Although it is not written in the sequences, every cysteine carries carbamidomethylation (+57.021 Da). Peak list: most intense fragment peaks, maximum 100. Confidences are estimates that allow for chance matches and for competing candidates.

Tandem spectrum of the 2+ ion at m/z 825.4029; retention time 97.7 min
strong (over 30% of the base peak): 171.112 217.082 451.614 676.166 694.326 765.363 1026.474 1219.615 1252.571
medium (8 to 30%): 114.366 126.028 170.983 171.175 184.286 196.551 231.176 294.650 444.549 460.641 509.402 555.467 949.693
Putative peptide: VAINPENFASGFNNR (confidence 0.90)
Monoisotopic mass: 1648.7958 Da; Precursor mass error: -2.7 ppm; Explained intensity: 39%; Backbone bonds with an ion: 5 of 14; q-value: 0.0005; From protein: Uncharacterized oxidoreductase YjmC-like (LOC115587339, A0A671UD72); Species: Sparus aurata; Stretches of unproven order: V1-A2, I3-N4, P5-E6, N7-F8, S10-R15
Ion assignments: 1252.571 -> y11, 765.363 -> y7, 171.112 -> b2, 1026.474 -> y9, 694.326 -> y6

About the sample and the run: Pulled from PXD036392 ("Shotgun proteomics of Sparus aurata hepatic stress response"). Species: Sparus aurata. Peptides were generated by digestion with trypsin. The instrument used was Q Exactive.